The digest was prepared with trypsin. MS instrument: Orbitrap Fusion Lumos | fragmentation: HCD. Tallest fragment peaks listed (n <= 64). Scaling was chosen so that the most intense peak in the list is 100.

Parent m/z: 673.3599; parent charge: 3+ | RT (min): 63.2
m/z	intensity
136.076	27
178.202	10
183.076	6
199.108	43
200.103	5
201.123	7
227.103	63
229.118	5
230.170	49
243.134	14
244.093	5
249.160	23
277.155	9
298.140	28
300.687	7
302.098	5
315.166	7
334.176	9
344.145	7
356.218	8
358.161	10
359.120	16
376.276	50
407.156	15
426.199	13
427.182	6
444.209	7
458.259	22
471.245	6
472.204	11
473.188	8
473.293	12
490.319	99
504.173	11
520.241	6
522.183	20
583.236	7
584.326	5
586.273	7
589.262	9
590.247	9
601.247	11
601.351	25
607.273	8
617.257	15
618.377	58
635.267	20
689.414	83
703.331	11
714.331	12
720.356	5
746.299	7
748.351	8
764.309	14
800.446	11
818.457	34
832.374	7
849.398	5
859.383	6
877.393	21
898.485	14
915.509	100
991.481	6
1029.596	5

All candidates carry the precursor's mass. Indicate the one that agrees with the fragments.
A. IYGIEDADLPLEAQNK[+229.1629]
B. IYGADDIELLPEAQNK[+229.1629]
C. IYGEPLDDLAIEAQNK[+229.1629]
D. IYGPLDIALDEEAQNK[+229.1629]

Answer B: IYGADDIELLPEAQNK[+229.1629]. Matched b and y fragment ions: 8 for A, 13 for B, 7 for C and 7 for D.

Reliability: confident, 99%
Marked peaks:
y1 376.276
y2 490.319
y3 618.377
y4 689.414
y5 818.457
y6 915.509
y6²⁺ 458.259
b2 277.155
b3 334.176
b5 520.241
b6 635.267
b7 748.351
b8 877.393
y2-NH3 473.293
y3-NH3 601.351
y5-H2O 800.446
y6-NH3 898.485
b6-H2O 617.257
b8-H2O 859.383
a2 249.160
a6 607.273
a7 720.356
a8 849.398
internal-PE-CO 199.108
internal-AQ 200.103
internal-DI-CO 201.123
internal-PE 227.103
internal-DI 229.118
internal-IE 243.134
internal-GAD 244.093
internal-PEA 298.140
internal-ADD 302.098
internal-DDI 344.145
internal-IEL 356.218
internal-DIE 358.161
internal-GADD 359.120
internal-YGAD 407.156
internal-PEAQ 426.199
internal-DIEL 471.245
internal-DDIE 473.188
imm(Y) 136.076
intact tag 230.170